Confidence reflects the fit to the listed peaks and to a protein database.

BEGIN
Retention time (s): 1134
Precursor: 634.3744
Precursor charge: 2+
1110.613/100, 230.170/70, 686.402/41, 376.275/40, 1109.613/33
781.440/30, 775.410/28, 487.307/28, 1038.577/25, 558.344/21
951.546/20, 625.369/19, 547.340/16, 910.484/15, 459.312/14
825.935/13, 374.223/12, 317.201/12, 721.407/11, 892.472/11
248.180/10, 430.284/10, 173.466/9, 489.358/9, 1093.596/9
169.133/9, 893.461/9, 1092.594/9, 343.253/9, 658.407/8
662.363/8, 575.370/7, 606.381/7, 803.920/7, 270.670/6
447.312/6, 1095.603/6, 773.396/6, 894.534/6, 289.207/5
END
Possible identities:
1) [+229.1629]-SGLFSGNK[+229.1629]	99%
PTMs: a TMT 6/10/11-plex tag on the N-terminus and a TMT 6/10/11-plex tag on K8 | Elemental formula: C51[13C]8H96N12[15N]2O16 | Calculated monoisotopic mass: 1266.7338 Da | Explained intensity: 40% | Cleavages seen: 5 of 7 | Taxon: Chaetomium thermophilum
Fragment ions: {"cleaved tag": 230.170, "y1": 376.275, "y5": 781.440, "b3": 487.307, "y7": 951.546, "precursor-H2O^2": 625.369, "y3": 547.340, "a3": 459.312, "b2": 374.223, "b1": 317.201, "b5": 721.407, "b7": 892.472, "a1": 289.207}

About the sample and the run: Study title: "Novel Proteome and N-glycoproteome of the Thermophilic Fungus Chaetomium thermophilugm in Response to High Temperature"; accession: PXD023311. Sample source (organism): Thermochaetoides thermophila. The sample: strain: CGMCC 3.17990; material: mycelium; medium: CCM medium; time: 3 days growth; temperature: 30, 50 and 55 °C mixed in one TMT set; fraction: 6. Proteins were proteolysed with trypsin. Fragmentation: HCD; instrument: Q Exactive Plus.